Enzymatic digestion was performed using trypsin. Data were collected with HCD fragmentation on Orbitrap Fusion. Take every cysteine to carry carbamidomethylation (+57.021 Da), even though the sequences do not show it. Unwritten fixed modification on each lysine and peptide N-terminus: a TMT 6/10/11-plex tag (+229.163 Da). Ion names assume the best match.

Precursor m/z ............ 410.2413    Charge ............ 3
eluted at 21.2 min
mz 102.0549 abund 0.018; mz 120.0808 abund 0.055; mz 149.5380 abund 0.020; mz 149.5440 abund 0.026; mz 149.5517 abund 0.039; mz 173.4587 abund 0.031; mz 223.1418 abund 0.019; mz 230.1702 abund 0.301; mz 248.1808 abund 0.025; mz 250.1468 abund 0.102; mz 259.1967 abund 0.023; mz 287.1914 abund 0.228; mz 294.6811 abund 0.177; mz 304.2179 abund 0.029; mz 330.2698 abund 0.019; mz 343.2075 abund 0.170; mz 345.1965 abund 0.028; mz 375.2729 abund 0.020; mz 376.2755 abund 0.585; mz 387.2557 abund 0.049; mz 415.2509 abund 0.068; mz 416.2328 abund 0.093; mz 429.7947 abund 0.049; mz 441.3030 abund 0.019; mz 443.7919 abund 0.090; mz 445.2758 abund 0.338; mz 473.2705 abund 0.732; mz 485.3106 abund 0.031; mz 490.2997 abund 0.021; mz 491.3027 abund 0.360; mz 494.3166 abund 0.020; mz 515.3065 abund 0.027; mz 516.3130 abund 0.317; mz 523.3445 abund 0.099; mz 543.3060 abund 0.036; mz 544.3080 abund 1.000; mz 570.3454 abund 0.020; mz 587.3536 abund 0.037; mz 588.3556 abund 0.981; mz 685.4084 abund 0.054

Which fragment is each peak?
whole tag 230.1702, a1 259.1967, b1 287.1914, y3++ 294.6811, y4++ 343.2075, y1 376.2755, a2 445.2758, b2 473.2705, y2 491.3027, a3 516.3130, b3 544.3080, y3-H2O 570.3454, y3 588.3556, y4 685.4084

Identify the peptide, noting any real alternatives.
#1 GWAPPDK | confident, 99%